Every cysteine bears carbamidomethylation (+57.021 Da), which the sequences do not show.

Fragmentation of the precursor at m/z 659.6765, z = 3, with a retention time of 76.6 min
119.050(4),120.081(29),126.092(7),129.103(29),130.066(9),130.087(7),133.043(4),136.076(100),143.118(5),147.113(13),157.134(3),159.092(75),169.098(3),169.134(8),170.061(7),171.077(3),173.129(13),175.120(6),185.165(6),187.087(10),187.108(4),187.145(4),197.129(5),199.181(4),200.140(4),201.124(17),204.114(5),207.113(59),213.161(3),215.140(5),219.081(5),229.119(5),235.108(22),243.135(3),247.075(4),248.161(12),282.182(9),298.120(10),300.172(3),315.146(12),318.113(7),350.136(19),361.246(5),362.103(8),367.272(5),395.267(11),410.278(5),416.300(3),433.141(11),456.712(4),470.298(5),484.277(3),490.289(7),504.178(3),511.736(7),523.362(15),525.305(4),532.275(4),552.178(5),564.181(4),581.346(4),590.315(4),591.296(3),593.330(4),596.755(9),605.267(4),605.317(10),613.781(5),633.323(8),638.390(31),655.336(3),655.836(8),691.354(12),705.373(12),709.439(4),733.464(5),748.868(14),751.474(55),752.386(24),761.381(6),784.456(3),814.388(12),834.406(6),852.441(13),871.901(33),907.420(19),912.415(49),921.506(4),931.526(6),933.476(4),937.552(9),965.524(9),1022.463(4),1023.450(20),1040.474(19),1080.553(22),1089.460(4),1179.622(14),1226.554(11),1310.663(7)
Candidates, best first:
- DLKPALIWQCFDEITK (confidence 99%)
Mods: only the fixed ones; Formula: C91H141N21O26S; Explained intensity: 43%; Bond coverage: 12 of 15; Measured neutral mass: 1976.008 Da
Identified fragments:
  159.092 imm W
  751.474 b7
  912.415 y7
  638.390 b6
  129.103 y1-H2O
  120.081 imm F
  752.386 y6
  1023.450 y8-NH3
  1040.474 y8
  201.124 a2
  147.113 y1
  248.161 y2
  1226.554 y9
  395.267 PALI internal
  605.317 y5
  937.552 b8
  282.182 PAL internal
  490.289 y4
  511.736 y8-H2O²⁺
  130.087 y1-NH3
  613.781 y9²⁺
  410.278 LKPA internal
  733.464 b7-H2O
  552.178 CFDE internal
  229.119 b2
  361.246 y3
  456.712 y7²⁺
  605.267 y9-NH3²⁺
  1022.463 y8-H2O
  133.043 imm C(cam)
  581.346 PALIW internal
  525.305 b5

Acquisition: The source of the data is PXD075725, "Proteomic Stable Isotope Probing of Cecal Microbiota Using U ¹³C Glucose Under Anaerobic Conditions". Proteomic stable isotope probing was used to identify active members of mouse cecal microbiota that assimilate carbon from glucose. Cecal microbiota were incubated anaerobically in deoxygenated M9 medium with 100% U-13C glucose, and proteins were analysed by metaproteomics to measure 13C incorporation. Experimental condition: organism: mouse cecal microbiota; treatment: 100% U-13C glucose labelling; medium: deoxygenated M9 medium with 0.3 g/L sodium thioglycolate; setting: anaerobic incubation. Proteins were cut into peptides with trypsin. The peptide ions were fragmented by HCD; the mass spectrometer was Orbitrap Fusion Lumos.